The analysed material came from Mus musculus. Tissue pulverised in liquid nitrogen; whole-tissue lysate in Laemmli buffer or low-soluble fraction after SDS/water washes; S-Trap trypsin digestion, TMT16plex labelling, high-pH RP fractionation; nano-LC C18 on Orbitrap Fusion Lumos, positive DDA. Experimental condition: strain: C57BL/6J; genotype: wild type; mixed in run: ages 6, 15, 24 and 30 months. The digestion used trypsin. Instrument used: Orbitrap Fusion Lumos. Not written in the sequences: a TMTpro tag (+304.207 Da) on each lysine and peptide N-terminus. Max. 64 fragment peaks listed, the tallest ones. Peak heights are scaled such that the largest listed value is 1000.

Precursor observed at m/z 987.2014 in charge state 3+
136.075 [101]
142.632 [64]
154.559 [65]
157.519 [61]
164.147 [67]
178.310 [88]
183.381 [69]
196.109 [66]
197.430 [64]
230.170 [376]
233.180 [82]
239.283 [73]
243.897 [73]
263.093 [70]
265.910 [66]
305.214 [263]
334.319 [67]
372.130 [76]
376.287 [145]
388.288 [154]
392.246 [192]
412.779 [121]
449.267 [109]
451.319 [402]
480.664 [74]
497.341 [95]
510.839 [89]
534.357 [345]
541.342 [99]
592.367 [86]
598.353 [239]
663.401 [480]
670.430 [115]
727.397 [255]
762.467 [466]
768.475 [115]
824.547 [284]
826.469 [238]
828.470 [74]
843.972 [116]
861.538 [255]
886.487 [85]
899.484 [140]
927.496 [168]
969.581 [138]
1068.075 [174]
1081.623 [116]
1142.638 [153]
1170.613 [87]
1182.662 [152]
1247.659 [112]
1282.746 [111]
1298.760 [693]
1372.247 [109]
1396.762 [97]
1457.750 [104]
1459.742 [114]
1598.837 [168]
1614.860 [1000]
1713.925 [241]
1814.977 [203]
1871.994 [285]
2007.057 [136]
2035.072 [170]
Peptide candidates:
#1 SKPVYDGGSDVTGYVVEM(+15.99)K, almost certain
PTMs: oxidation on M18
Molecular formula: C113[13C]21H214N24[15N]6O41S
Theoretical neutral mass: 2958.5830 Da
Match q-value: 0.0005
Source protein: Titin (Ttn, A2ASS6)
Residues: 28977-28995
Protein's organism: Mus musculus
Neutral mass: 2958.582 Da
Order not shown by the fragments: P3-V4, G7-D10
Annotated peaks: imm(Y) (136.075); cleaved tag (305.214); b1 (392.246); b2^2+ (412.779); y1 (451.319); b4^2+ (510.839); y2-CH4SO (534.357); b5^2+ (592.367); y2 (598.353); y3-CH4SO (663.401); y3 (727.397); y4-CH4SO (762.467); b2 (824.547); y4 (826.469); y5-CH4SO (861.538); b12-NH3^2+ (899.484); b13-H2O^2+ (927.496); y7-CH4SO (1081.623); y8-CH4SO (1182.662); b6 (1298.760); y10-CH4SO (1396.762); b10 (1614.860); b11 (1713.925); b12 (1814.977); b13 (1871.994); a14 (2007.057); b14 (2035.072)